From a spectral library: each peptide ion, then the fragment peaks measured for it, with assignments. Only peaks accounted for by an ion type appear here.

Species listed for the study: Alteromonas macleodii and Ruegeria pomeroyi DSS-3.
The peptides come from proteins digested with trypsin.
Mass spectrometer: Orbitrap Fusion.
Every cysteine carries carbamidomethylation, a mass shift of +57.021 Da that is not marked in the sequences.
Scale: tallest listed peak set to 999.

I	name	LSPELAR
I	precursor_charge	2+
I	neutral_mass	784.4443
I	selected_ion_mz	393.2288
m/z (Th)	Abund	ion
157.133	72	internal LA-CO
158.092	94	y1-NH3+
173.128	357	a2+
175.119	393	y1+
185.128	38	internal LA
199.107	281	internal PE-CO
201.123	222	b2+
227.102	269	internal PE
229.130	68	y2-NH3+
246.156	104	y2+
284.166	42	y5-H2O++
293.171	999	y5++
314.171	31	internal ELA
340.187	81	internal PEL
342.213	43	y3-NH3+
359.240	637	y3+
470.272	77	y4-H2O+
488.282	760	y4+
568.309	58	y5-NH3+
585.335	997	y5+
672.366	160	y6+
Probability correct: 98%

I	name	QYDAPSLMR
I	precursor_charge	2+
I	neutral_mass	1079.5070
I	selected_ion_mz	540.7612
m/z (Th)	Abund	ion
158.092	120	y1-NH3+
175.119	834	y1+
264.133	102	a2+
274.118	86	b2-H2O+
275.102	167	b2-NH3+
302.168	102	y5++
389.145	140	b3-H2O+
390.128	185	b3-NH3+
506.276	121	y4+
531.752	148	parent-H2O++
603.323	999	y5+
674.365	279	y6+
789.392	299	y7+
Probability correct: 99%

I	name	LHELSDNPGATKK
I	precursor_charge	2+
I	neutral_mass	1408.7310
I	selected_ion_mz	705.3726
m/z (Th)	Abund	ion
223.156	187	a2+
230.152	61	internal TK
251.151	999	b2+
267.109	183	internal HE
380.195	520	b3+
601.369	233	y6+
648.833	345	y12++
917.469	222	y9+
1030.557	275	y10+
1159.596	581	y11+
Probability correct: 99%

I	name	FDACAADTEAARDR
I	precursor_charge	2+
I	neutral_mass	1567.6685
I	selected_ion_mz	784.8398
m/z (Th)	Abund	ion
158.092	27	y1-NH3+
175.119	496	y1+
235.107	150	a2+
263.102	240	b2+
290.146	45	y2+
303.112	41	internal ACA
334.139	140	b3+
409.709	525	y7++
418.139	39	internal DACA
494.173	38	b4+
571.296	44	y5-NH3+
588.322	49	y5+
618.273	91	y11++
653.792	999	y12++
775.832	48	parent-H2O++
818.409	120	y7+
916.409	49	y8-NH3+
933.443	41	y8+
987.451	177	y9-NH3+
1058.488	101	y10-NH3+
Probability correct: 99%

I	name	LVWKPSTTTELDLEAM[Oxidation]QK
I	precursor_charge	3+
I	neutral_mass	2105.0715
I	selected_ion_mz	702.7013
m/z (Th)	Abund	ion
159.091	852	imm W
185.165	999	a2+
213.160	513	b2+
258.146	164	y2-NH3+
275.171	168	y2+
358.162	131	internal ELD
422.207	212	y3+
493.244	414	y4+
622.283	404	y5+
671.368	193	y6-CH4SO+
735.365	312	y6+
786.397	418	y7-CH4SO+
850.396	497	y7+
899.486	141	y8-CH4SO+
963.489	155	y8+
1143.601	198	b10+
Probability correct: 90%